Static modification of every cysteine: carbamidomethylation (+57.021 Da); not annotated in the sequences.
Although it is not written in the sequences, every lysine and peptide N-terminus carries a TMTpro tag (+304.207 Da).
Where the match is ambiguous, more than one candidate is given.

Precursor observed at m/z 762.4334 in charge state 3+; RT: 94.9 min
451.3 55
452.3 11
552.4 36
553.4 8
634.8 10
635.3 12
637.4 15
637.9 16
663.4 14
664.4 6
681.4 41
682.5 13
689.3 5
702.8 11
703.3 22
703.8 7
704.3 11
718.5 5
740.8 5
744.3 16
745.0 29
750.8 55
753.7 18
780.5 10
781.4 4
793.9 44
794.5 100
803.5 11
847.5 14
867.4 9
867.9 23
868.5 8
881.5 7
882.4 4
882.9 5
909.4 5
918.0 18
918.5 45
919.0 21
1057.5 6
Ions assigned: 451.3 is y(1)+ | 452.3 is y(1)+ M+1 | 552.4 is y(2)+ | 553.4 is y(2)+ M+1 | 637.4 is b(9)-H2O++ | 663.4 is y(3)-H2O+ | 681.4 is y(3)+ | 682.5 is y(3)+ M+1 | 703.3 is b(10)++ | 718.5 is b(4)+ | 753.7 is b(11)++ | 780.5 is y(4)+ | 781.4 is y(4)+ M+1 | 793.9 is b(12)-H2O++ | 847.5 is b(5)+ | 867.9 is b(13)++ | 881.5 is y(5)+ | 882.4 is y(5)+ M+1 | 918.5 is b(14)++ | 1057.5 is b(7)+
Sequences that fit:
* NIGEEPLSFLTVETK: very strong, 99%
Modifications: only the fixed ones
Calculated mass: 2284.2812 Da
Precursor mass error: -1.2 ppm
Explained intensity: 52%
Organism: Streptomyces formicae
Order not fixed by the main ion series: N1-E4, P6-L7, S8-L10

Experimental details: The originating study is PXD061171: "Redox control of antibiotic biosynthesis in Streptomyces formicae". Taxon: Streptomyces formicae. Digestion: trypsin. Instrument and fragmentation method: Orbitrap Eclipse, CID. The fragment scans are low resolution (about ±0.5 m/z).